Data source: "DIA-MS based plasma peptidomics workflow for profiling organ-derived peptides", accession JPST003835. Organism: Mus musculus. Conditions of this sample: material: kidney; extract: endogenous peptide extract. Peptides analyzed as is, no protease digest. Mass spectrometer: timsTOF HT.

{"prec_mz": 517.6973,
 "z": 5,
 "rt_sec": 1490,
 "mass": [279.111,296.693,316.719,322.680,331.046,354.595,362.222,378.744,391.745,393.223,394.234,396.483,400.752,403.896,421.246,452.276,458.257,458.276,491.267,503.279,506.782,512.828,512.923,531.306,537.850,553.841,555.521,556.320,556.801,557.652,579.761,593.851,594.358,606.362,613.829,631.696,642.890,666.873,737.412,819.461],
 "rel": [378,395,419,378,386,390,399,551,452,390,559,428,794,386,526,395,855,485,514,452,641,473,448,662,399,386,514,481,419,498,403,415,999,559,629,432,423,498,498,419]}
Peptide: AIHKQHLSPVDTAYFRKPLLLH
Conf.: very likely
Could also be: none
Mods: none
Calculated monoisotopic mass: 2583.4438 Da
Explained intensity: 20%
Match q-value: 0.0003
Protein's organism: Mus musculus
Labelled peaks:
* 296.693 = y5 2+
* 458.257 = b8 2+
* 506.782 = b9 2+
* 556.320 = b10 2+
* 593.851 = y9 2+
* 613.829 = b11 2+
* 737.412 = y12 2+